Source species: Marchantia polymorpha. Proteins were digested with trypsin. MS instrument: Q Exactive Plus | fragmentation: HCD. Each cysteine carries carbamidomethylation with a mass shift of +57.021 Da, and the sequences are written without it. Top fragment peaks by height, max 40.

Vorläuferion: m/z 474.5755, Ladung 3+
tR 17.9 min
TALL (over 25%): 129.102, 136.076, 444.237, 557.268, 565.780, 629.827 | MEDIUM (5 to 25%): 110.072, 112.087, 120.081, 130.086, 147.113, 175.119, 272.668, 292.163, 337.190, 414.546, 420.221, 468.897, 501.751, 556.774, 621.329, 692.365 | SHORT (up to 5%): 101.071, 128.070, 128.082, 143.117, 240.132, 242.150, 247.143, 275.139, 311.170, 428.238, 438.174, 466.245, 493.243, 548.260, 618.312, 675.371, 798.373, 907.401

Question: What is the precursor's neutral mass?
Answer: 1420.705 Da; that is (m/z − 1.00728) times 3.

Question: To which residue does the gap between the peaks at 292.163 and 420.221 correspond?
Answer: The difference is 128.058, which corresponds to glutamine (Q), residue mass 128.059.

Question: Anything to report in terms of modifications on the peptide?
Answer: No modification to report.

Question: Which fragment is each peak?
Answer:
175.119: y1
272.668: y4(2+)
337.190: y5(2+)
444.237: y7(2+)
501.751: y8(2+)
565.780: y9(2+)
629.827: y10(2+)
292.163: b2
420.221: b3
428.238: y3-NH3
493.243: y8-NH3(2+)
556.774: y9-H2O(2+)
557.268: y9-NH3(2+)
275.139: b2-NH3
468.897: p-NH3(3+)
101.071: immonium Q
112.087: immonium R-NH3
136.076: immonium Y

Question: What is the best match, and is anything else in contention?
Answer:
#1 YKQDVDEVNRR (almost certain)

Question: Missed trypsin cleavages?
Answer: Missed cleavage count: 2; located after K2 and R10.

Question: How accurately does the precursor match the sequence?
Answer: Against the calculated m/z of 474.5759, the error is -0.9 ppm.

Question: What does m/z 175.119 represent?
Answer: m/z 175.119 corresponds to y1, i.e. the last residue (R), charge 1+.

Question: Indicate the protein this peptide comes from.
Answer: SM/Sec1-family protein (AXG93_3960s1440, A0A176VIM0), residues 452 to 462 (not unique: other genes encoding it, 1).